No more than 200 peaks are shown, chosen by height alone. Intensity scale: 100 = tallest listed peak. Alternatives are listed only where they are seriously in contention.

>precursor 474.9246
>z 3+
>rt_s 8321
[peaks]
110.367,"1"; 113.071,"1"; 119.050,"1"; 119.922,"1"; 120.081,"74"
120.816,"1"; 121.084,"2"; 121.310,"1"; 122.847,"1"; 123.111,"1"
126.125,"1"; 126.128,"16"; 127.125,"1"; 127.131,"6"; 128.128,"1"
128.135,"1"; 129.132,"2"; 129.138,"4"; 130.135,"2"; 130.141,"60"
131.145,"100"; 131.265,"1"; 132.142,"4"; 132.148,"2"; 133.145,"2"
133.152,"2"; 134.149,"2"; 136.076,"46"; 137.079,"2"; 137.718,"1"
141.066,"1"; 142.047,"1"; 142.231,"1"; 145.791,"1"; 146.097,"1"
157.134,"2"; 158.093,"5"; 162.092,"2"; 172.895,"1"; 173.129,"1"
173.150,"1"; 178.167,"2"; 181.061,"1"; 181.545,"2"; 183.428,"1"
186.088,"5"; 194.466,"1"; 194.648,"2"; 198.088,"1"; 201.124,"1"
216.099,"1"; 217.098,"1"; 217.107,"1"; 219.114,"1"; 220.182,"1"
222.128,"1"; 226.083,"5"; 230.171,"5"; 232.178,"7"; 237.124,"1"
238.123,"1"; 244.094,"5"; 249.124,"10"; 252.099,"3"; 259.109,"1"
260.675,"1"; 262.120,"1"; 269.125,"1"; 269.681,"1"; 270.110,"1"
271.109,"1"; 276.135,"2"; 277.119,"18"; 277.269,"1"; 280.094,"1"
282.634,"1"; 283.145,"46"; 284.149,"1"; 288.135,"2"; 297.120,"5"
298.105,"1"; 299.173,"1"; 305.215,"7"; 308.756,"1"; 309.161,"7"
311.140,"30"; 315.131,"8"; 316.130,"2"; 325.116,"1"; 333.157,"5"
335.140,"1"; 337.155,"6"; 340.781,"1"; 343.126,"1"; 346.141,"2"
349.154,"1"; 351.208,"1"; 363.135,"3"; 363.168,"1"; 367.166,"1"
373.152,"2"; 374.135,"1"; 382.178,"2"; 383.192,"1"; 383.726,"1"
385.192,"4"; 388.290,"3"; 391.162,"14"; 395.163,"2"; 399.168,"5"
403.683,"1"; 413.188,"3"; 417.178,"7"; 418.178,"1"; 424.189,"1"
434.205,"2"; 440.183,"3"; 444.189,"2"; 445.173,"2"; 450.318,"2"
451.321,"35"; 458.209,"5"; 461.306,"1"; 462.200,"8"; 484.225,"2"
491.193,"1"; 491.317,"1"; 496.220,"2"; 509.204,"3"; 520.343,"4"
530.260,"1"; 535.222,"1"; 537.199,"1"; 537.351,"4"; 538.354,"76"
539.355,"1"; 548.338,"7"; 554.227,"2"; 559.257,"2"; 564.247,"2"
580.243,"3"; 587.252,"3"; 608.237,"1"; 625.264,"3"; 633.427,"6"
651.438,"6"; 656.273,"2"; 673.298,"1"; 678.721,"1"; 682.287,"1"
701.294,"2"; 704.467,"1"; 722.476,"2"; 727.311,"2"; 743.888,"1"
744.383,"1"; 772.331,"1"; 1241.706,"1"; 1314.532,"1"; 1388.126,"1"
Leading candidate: FYFENALSK[+304.2071]
Match confidence: high
Other possibilities: -
Chemical formula: C62[13C]7H100N12[15N]2O18 | Error: +0.3 ppm | Explained intensity: 79% | Backbone bonds with an ion: 7 of 8 | Protein match: Calcium/calmodulin-dependent protein kinase type II subunit delta (Camk2d, Q6PHZ2)
Fragment matches: 120.08 is imm(F) | 121.08 is imm(F) 13C | 126.13 is reporter ion | 126.13 is reporter ion | 127.13 is reporter ion | 127.13 is reporter ion | 128.13 is reporter ion | 128.14 is reporter ion | 129.13 is reporter ion | 129.14 is reporter ion | 130.14 is reporter ion | 130.14 is reporter ion | 131.15 is reporter ion | 132.14 is reporter ion | 132.15 is reporter ion | 133.15 is reporter ion | 133.15 is reporter ion | 134.15 is reporter ion | 136.08 is imm(Y) | 137.08 is imm(Y) 13C | 158.09 is internal NA-CO | 173.13 is internal LS-CO | 186.09 is internal NA | 201.12 is internal LS | 216.10 is internal EN-CO | 226.08 is internal EN-H2O | 244.09 is internal EN | 249.12 is internal FE-CO | 259.11 is internal FE-H2O | 260.68 is y2-H2O²⁺ | 269.68 is y2²⁺ | 277.12 is internal FE | 283.15 is a2 | 284.15 is a2 13C | 297.12 is internal ENA-H2O | 299.17 is internal NAL | 305.22 is cleaved tag | 311.14 is b2 | 315.13 is internal ENA | 373.15 is internal FEN-H2O | 391.16 is internal FEN | 440.18 is internal YFE | 451.32 is y1 | 458.21 is b3 | 462.20 is internal FENA | 520.34 is y2-H2O | 538.35 is y2 | 539.36 is y2 13C | 554.23 is internal YFEN | 559.26 is a4 | 587.25 is b4 | 633.43 is y3-H2O | 651.44 is y3 | 673.30 is a5 | 701.29 is b5 | 704.47 is y4-H2O | 722.48 is y4 | 772.33 is b6

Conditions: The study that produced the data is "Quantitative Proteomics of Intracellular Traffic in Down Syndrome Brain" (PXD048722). The sample material stems from Mus musculus. The sample: strain: Ts65Dn x B6C3F1 offspring; material: cerebral cortex synaptic fraction; extract: Triton-insoluble synaptic fraction. Cleaved with trypsin. The mass spectrometer used for acquisition was Orbitrap Fusion.